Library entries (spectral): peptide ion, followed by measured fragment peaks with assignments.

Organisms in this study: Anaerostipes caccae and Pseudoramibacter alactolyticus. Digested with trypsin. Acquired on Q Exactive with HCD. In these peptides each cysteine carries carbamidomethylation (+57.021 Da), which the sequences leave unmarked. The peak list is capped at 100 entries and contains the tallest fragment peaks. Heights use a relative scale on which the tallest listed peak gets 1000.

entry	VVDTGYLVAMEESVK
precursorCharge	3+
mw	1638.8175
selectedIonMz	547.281
          MZ         Int.          Ion
======================================
     120.080           57
     122.594           24
     124.662           23
     127.086           81
     129.102           82       y1-H2O
     130.086           43       y1-NH3
     136.075          381        imm Y
     143.117           70   int. VA-CO
     147.112          123           y1
     155.081           31
     155.921           25
     171.112           57      int. VA
     171.149          259           a2
     173.128           33
     175.089           78   int. AM-CO
     175.119           43
     182.546           31
     183.112           25
     185.164           68   int. LV-CO
     189.087           40   int. DT-CO
     190.122           39
     193.096           47
     199.071           72  int. DT-H2O
     199.144           97           b2
     203.084           83      int. AM
     213.159           32      int. LV
     217.082           68      int. DT
     219.718           29
     243.259           34
     246.181           44           y2
     249.160           42
     256.092          101 int. DTG-H2O
     261.090           75      int. ME
     265.156           39
     265.659           48
     274.102           71     int. DTG
     298.141           46
     304.126           38
     314.171           57           b3
     322.141          203     int. TGY
     322.175           39
     328.114           47 int. EES-H2O
     332.128           62     int. AME
     333.212          178           y3
     334.177           67     int. GYL
     346.123           51     int. EES
     355.161           42
     373.170           80    int. VDTG
     381.178           44
     391.164           54
     409.170           92
     421.208           68
     432.258          167
     433.254           63
     435.226           62    int. TGYL
     437.165          206    int. DTGY
     444.245           86       y4-H2O
     459.149           40
     461.173           37    int. AMEE
     462.255          149           y4
     472.240           91           b5
     477.163           69    int. MEES
     518.224           89
     534.291           58
     536.236          118
     545.342           58
     550.248          108
     573.287           88       y5-H2O
     589.307           42
     591.298          324           y5
     607.306           84           a6
     617.280           57
     621.326           62
     635.304          199           b6
     649.319          137
     658.370           48
     722.337          481           y6
     730.382           83       b7-H2O
     748.388          154           b7
     793.376         1000           y7
     892.437          373           y8
    1120.778           60
Probability: 99%

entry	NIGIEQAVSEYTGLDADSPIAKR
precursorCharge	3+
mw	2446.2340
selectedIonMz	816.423
          MZ         Int.          Ion
======================================
     169.097          111
     169.133          186
     171.113          142
     175.119          224           y1
     177.102          117
     183.113          120
     185.165           82
     187.108          248
     197.128          161
     199.071          122
     200.140          427           a2
     201.123          238
     205.097           85
     213.160           79
     215.139          164
     216.099           99
     225.124          182
     226.119          182
     228.134          427           b2
     229.119          302
     242.150         1000
     243.133          102
     244.129          212
     251.375           77
     267.109           78
     285.156          192           b3
     286.177          175
     288.203          309
     296.198           91
     298.139          293
     300.155          119
     303.214          149           y2
     319.523           81
     322.327           85
     329.146          121
     355.234          428
     357.215           83
     375.174           85
     391.191           88
     397.210          142
     409.221          109
     415.217          244
     490.265          151
     514.290          115
     545.266          110
     555.260          122
     619.314          130
     622.329          110      y12(2+)
     670.313          151
     670.829          148
     671.425          242           y6
     676.323          103
     684.303           89
     702.891          197
     703.349          103
     754.995           98
     758.415          659
     761.396          116
     762.899          112
     766.369          100
     785.370          280
     792.430          182
     842.410          102
     849.386          106
     861.438          166      y16(2+)
     871.437          122
     891.442          100
     895.479          262
     897.458          138
     899.924          222
     910.431          153
     924.438          223
     933.429          129
     935.448          306
     935.938          176
     972.501          242           y9
     977.493          119
    1025.516          165      y19(2+)
    1028.479          217
    1037.496          134
    1045.482          129
    1087.485          143
    1093.520          137
    1102.539          138
    1110.561          195      y21(2+)
    1128.539          140
    1142.619          132          y11
    1144.523          388
    1160.517          388
    1177.564          170
    1243.632          251
    1259.594          191
    1339.634          241
    1356.663          154
    1372.670          132
    1406.727          150          y13
    1425.670          126
    1523.752          137
    1622.809          179          y15
    1623.808          215        y15+i
Probability: 99%

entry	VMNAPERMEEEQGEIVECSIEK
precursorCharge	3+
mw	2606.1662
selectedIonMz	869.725
          MZ         Int.          Ion
======================================
     185.165           82
     186.087          109      int. NA
     186.124          109
     203.121          664           a2
     204.135          558
     231.116          395           b2
     246.092          110      int. MN
     253.093          111
     258.145          124       y2-H2O
     276.154          133           y2
     317.128          119     int. MNA
     345.121           83
     345.159          481           b3
     346.090           92
     367.198          547
     414.217           89
     416.196          242           b4
     476.274          260           y4
     540.249          219
     636.307          504           y5
     643.307          133
     664.800          101
     671.337          120
     675.302           91
     692.336          499
     707.312           80
     721.811           85
     722.320           91
     757.361           89
     765.344          757           y6
     772.327           89  int. PERMEE
     779.338          171
     821.380          732
     827.407          116
     836.845          112
     837.349          138
     863.390           97  b15-H2O(2+)
     863.713          127
     864.413         1000           y7
     881.865           94
     890.384          197
     901.369          114
     902.392          111
     906.467          101
     918.404           99
     934.464          369
     942.415          328
     945.886           93
     954.898          264
     955.403          398
     972.431          107
     977.496          676           y8
    1001.429           91
    1011.909          140
    1020.413          272
    1029.435          252
    1045.926          126
    1046.410          101
    1049.473          377
    1050.492          282
    1054.921          415
    1055.431          631
    1058.484          223           b9
    1063.942          314
    1079.484          267
    1086.469          222
    1087.981          262  y18-NH3(2+)
    1095.973           86
    1096.492          837      y18(2+)
    1106.538          207           y9
    1107.494           87
    1111.464          138
    1112.476          143
    1132.019          254      y19(2+)
    1163.559          639          y10
    1164.532          519
    1172.010          123
    1180.519          280  y20-NH3(2+)
    1187.523          254          b10
    1189.037          512      y20(2+)
    1214.509          197
    1215.500          231
    1254.555          173      y21(2+)
    1274.604          115      y11-NH3
    1279.546          466
    1288.539          124
    1300.590           87
    1316.546          479          b11
    1400.584          154
    1401.564          142
    1426.618          105      b12-H2O
    1427.625          186
    1444.623          174          b12
    1509.639          140
    1527.649          252
    1612.684          104      b14-H2O
    1630.678          204          b14
    1632.656          113
    1672.702          136
    1673.654          117
Probability: 90%

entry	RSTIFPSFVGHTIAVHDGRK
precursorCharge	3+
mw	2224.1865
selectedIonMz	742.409
          MZ         Int.          Ion
======================================
     159.080           85
     171.076          155
     175.119          178
     207.112          122
     217.137          107
     228.136          180
     231.026          117
     231.097          181
     232.140          222
     235.118          170
     241.083          143
     272.125          205
     307.144          186
     312.119          399
     360.236          597           y3
     475.263          170           y4
     527.278          167
     558.303          200  y10-H2O(2+)
     567.312          229      y10(2+)
     601.328          329
     605.344          167           b5
     612.322          248           y5
     615.330          300      b11(2+)
     643.847          222
     649.333          212
     654.334          248
     656.842          412  b12-H2O(2+)
     657.823          207
     665.849          622      b12(2+)
     693.700          295
     694.374          211
     699.379          209
     699.702          248
     700.043          576
     710.885          245
     711.379          696
     713.384          194  b13-H2O(2+)
     713.888          290  b13-NH3(2+)
     728.340          191
     733.884          217
     736.400          943 precursor-H2O(3+)
     758.411          229
     782.431          492           y7
     789.424          261           b7
     793.424          174
     833.431          342
     868.472          224
     881.472          359
     895.514          789           y8
     908.515          266
     913.448          500
     933.989          241
     936.495          373           b8
     996.560          805           y9
    1007.556          199
    1033.501          178
    1035.564          509           b9
    1064.598          171          a10
    1092.588         1000          b10
    1190.641          248          y11
    1288.652          303
Probability: 90%

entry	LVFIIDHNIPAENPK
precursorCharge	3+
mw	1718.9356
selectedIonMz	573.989
          MZ         Int.          Ion
======================================
     120.081          721        imm F
     121.684           45
     129.103          428       y1-H2O
     129.110           84
     130.086          105       y1-NH3
     132.225           38
     136.075          215
     136.085           46
     141.101           69   int. PA-CO
     143.081           45
     143.118          110
     147.112          224           y1
     158.093           70
     169.097           83      int. PA
     169.133           61
     173.092           68
     173.128           49
     175.119          175
     183.113           43
     183.149           60
     185.094           48
     185.165          994           a2
     186.123          104
     187.145           65
     187.656           45
     192.632           47
     197.128           55
     199.109           56
     199.180          168   int. II-CO
     201.124           87
     213.160          403           b2
     215.140           56
     219.113           76
     225.100           50
     227.103           85
     227.176          110      int. II
     228.256           51
     233.165          395   int. FI-CO
     235.107           72
     240.134           62
     244.166          392           y2
     252.109           85      int. HN
     260.196           59
     261.160          239      int. FI
     262.158           55
     266.149           61
     272.173           67
     297.155           65
     298.142          103     int. PAE
     309.193           69
     328.177           72       y6(2+)
     332.203           64
     357.178           68
     358.210          144           y3
     361.185           80
     402.246           96
     412.185          157    int. PAEN
     432.285           85
     444.035           65
     449.253           68
     452.228           98
     480.225          194    int. IDHN
     489.273           67    int. FIID
     501.316           99
     510.270          261       y9(2+)
     510.759          129
     520.238           90
     542.800           89
     565.307           69
     567.787          144      y10(2+)
     593.308          159
     624.326          202      y11(2+)
     638.322           89       y6-NH3
     648.337           93
     649.343          123
     655.341         1000           y6
     680.866           95      y12(2+)
     740.365          292
     754.399          354      y13(2+)
     768.431          145           y7
     838.485           79           b7
     850.433           89
     853.466          216
     862.437           80
     881.253           79
     882.465          114           y8
    1020.506          184
    1022.520           88
    1134.570          172          y10
    1247.657           91          y11
    1331.676           90
    1718.038           92
Probability: 99%